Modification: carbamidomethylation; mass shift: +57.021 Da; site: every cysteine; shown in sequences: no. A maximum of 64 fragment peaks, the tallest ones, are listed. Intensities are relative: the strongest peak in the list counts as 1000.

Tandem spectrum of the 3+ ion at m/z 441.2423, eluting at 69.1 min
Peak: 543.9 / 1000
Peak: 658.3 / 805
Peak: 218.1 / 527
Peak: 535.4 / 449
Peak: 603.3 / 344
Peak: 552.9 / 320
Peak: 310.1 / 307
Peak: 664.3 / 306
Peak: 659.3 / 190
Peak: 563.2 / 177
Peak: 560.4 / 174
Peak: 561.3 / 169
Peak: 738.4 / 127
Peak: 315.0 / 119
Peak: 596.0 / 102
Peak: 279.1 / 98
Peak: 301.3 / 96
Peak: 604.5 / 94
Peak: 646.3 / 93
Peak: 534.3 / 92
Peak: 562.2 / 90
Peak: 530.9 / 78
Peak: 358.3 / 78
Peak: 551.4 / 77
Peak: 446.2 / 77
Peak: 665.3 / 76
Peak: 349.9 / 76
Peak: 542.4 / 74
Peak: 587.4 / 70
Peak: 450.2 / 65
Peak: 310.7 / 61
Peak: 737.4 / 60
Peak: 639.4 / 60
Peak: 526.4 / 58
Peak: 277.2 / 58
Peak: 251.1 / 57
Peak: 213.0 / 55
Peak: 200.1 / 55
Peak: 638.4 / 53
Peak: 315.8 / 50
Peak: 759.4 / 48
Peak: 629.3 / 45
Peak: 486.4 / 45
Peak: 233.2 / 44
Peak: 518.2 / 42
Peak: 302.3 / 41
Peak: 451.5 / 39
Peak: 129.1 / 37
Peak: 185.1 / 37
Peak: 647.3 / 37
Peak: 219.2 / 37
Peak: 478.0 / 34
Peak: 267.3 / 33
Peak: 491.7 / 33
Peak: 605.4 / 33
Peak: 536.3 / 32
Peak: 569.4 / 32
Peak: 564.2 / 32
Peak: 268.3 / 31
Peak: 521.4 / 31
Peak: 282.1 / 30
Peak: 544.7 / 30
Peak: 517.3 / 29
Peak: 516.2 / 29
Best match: LAHLQTPDLDAK (99%)
Modifications: none
Chemical formula: C58H96N16O19
Calculated monoisotopic mass: 1320.7038 Da
Matched intensity: 54%
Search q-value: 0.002
Organism: Bdellovibrio bacteriovorus
Neutral mass: 1320.705 Da
Residues the ladder does not order: L1-A2, H3-Q5, L9-D10, A11-K12
Peaks accounted for: 185.1 is b2 | 200.1 is y2-18 | 218.1 is y2 | 446.2 is y4 | 543.9 is b10-18^2+ | 552.9 is b10^2+ | 560.4 is y10-18^2+ | 561.3 is y5 | 563.2 is b5 | 564.2 is b5 isotope | 569.4 is y10^2+ | 596.0 is y11-18^2+ | 646.3 is b6-18 | 658.3 is y6 | 659.3 is y6 isotope | 664.3 is b6 | 665.3 is b6 isotope | 759.4 is y7

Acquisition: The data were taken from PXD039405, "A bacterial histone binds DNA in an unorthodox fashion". Experimental condition: organism: Bdellovibrio bacteriovorus; material: cells; extract: sucrose gradient top fraction (soluble cytosolic proteins); method: LTQ Orbitrap Velos, CID, 120 min stepped gradient. Proteins were proteolysed with trypsin. Fragmentation | CID. Expect fragment mass errors of up to 0.5 m/z.